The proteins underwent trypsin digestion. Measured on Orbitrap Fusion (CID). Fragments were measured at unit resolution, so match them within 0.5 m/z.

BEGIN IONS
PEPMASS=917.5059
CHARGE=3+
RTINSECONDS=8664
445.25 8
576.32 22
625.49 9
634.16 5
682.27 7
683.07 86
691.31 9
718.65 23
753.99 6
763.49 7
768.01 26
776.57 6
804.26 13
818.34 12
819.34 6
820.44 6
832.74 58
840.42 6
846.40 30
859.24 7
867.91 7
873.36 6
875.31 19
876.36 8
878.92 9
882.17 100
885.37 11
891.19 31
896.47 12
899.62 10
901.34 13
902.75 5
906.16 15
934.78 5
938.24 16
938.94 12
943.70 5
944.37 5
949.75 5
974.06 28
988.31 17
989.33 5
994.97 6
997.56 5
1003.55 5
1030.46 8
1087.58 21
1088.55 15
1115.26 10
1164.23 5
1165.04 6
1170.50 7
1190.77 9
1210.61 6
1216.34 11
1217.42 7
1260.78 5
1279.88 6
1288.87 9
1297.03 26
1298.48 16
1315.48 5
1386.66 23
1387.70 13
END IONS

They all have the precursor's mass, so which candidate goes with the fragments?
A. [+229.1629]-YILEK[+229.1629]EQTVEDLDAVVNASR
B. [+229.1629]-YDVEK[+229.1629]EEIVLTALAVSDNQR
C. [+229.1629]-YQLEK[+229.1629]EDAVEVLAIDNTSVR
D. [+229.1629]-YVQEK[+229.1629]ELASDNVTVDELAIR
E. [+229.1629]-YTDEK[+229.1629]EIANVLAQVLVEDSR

It is C, [+229.1629]-YQLEK[+229.1629]EDAVEVLAIDNTSVR.

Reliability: firm
Peak annotations:
| m/z | ion |
|---|---|
| 882.17 | b11(2+) |
| 683.07 | b7(2+) |
| 832.74 | b10(2+) |
| 974.06 | b13(2+) |
| 768.01 | b9(2+) |
| 718.65 | b8(2+) |
| 1386.66 | y13 |
| 576.32 | y5 |
| 1087.58 | y10 |
| 875.31 | y8 |
| 988.31 | y9 |
| 938.24 | b12(2+) |
| 1088.55 | y10 13C |
| 1387.70 | y13 13C |
| 804.26 | y7 |
| 1216.34 | y11 |
| 625.49 | b6(2+) |
| 1288.87 | b19(2+) |
| 691.31 | y6 |
| 1030.46 | b14(2+) |
| 876.36 | y8 13C |
| 1217.42 | y11 13C |
| 989.33 | y9 13C |
| 634.16 | b3 |
| 1315.48 | y12 |